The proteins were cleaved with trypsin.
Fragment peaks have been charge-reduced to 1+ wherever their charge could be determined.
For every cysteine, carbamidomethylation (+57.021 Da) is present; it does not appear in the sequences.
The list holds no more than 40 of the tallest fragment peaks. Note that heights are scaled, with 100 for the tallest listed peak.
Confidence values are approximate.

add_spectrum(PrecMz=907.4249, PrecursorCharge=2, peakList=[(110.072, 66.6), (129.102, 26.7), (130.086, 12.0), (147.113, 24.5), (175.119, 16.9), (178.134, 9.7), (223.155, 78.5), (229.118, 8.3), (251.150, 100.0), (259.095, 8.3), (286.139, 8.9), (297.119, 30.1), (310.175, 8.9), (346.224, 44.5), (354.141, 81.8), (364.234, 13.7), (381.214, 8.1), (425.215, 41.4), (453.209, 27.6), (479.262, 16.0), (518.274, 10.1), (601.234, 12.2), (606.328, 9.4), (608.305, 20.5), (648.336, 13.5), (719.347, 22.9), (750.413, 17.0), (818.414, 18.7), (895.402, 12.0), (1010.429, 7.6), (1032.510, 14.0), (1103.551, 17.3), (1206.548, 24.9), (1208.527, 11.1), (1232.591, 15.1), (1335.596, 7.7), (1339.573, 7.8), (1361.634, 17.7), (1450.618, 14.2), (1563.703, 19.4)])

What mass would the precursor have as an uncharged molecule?
1812.835 Da, i.e. (m/z − 1.00728) × 2.

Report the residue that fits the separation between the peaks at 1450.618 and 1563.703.
The interval measures 113.085 and matches leucine or isoleucine (L/I), residue mass 113.084.

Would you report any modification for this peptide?
No modifications to list.

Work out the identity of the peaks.
147.113 [y1] | 606.328 [y5] | 895.402 [y7] | 1010.429 [y8] | 1206.548 [y10] | 1335.596 [y11] | 1450.618 [y12] | 1563.703 [y13] | 251.150 [b2] | 364.234 [b3] | 479.262 [b4] | 608.305 [b5] | 1208.527 [b10] | 1339.573 [b11] | 129.102 [y1-H2O] | 130.086 [y1-NH3] | 346.224 [b3-H2O] | 223.155 [a2] | 229.118 [int(ID)] | 110.072 [immonium H]

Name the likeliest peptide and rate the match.
HLIDEPVDCEMQTVK
Confidence in the match: 99%
Lower-ranked matches: none in contention

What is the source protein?
SFRICE_001784 (LOC118263876, A0A2H1V1E0, Spodoptera frugiperda), residues 209 to 223.